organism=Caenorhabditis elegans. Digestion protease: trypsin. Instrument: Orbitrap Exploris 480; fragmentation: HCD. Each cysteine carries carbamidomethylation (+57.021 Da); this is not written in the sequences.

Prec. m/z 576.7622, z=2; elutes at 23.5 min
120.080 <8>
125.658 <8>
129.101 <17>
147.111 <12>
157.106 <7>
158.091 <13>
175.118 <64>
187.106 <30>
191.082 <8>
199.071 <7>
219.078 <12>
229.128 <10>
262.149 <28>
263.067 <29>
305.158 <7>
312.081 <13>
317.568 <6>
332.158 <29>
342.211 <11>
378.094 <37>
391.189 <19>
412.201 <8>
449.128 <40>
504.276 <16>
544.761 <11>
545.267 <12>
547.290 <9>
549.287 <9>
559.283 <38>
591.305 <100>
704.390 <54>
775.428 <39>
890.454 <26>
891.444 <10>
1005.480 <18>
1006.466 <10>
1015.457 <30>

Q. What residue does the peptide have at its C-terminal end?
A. Arginine, written R.

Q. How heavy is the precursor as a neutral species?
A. Taking the proton mass 1.00728 off the m/z and then multiplying by 2 gives 1151.510 Da.

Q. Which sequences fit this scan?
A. M[Oxidation]DDAISIESR (confidence 99%)

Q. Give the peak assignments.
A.
157.106	y(1)-H2O
158.091	y(1)-NH3
175.118	y(1)
199.071	b(2)-CH4SO
262.149	y(2)
263.067	b(2)
378.094	b(3)
391.189	y(3)
449.128	b(4)
504.276	y(4)
544.761	p-CH4SO++
545.267	p-CH4SO++ 13C
591.305	y(5)
704.390	y(6)
775.428	y(7)
890.454	y(8)
1005.480	y(9)

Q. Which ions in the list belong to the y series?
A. y1, y2, y3, y4, y5, y6, y7, y8 and y9.

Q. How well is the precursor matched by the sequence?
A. Calculated m/z 576.7637 implies an error of -2.6 ppm.

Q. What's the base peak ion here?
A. What appears at m/z 591.305 is y(5), namely the last 5 residues (SIESR), charge 1+.